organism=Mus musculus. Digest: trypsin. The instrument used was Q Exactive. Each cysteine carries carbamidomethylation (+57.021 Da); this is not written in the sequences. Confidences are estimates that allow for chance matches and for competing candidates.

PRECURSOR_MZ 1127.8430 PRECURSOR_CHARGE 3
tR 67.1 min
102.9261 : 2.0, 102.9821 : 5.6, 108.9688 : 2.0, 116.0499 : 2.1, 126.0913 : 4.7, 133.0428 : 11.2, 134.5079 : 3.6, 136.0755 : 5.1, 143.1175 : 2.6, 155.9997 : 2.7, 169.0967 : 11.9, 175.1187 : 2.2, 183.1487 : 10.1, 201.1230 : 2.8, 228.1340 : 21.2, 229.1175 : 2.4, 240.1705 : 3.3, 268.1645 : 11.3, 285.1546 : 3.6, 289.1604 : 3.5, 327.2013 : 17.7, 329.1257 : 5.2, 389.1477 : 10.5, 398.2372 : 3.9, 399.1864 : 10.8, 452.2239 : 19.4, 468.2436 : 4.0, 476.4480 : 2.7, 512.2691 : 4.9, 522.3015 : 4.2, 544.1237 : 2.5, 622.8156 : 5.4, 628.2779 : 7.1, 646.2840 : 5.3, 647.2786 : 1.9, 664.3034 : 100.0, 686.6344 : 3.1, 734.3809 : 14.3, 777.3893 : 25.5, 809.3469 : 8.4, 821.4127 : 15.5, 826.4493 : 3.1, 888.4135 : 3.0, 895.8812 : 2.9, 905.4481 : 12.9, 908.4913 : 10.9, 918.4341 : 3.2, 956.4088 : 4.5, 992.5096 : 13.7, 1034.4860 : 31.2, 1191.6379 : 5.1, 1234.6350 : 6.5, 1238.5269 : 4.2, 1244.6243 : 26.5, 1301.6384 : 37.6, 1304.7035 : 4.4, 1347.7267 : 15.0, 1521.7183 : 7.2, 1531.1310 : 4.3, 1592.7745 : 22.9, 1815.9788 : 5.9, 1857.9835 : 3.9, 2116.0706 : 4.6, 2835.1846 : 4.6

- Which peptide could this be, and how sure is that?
  DICSK[Acetyl]YFYDQCPAVAGYGPIEQLPDYNR 99%

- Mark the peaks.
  {"175.12": "y1 +R", "289.16": "y2 +N", "452.22": "y3 +Y", "664.30": "y5 +PD", "777.39": "y6 +L", "905.45": "y7 +Q", "1034.49": "y8 +E", "1244.62": "y10 +PI", "622.82": "y10^2", "1301.64": "y11 +G", "1521.72": "y13 +GY", "1592.77": "y14 +A", "229.12": "b2 +DI", "389.15": "b3 +C", "646.28": "b5 +SK[Acetyl]", "809.35": "b6 +Y", "956.41": "b7 +F", "647.28": "y5-NH3", "888.41": "y7-NH3", "628.28": "b5-H2O", "201.12": "a2", "169.10": "int. PA", "228.13": "int. VAG", "268.16": "int. PAV", "329.13": "int. CPA", "468.24": "int. PIEQ", "126.09": "K(ac)-NH3 immonium", "133.04": "C(cam) immonium", "136.08": "Y immonium", "143.12": "K(ac) immonium"}

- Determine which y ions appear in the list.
  y1, y2, y3, y5, y6, y7, y8, y10, y11, y13 and y14.

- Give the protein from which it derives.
  Cytochrome b-c1 complex subunit 1, mitochondrial (Uqcrc1, Q9CZ13), residues 443 to 470.

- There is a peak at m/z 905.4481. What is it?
  For m/z 905.4481, the assignment is y7: the last 7 residues (QLPDYNR), charge 1+.

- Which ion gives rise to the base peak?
  At m/z 664.3034: y5, corresponding to the last 5 residues (PDYNR), charge 1+.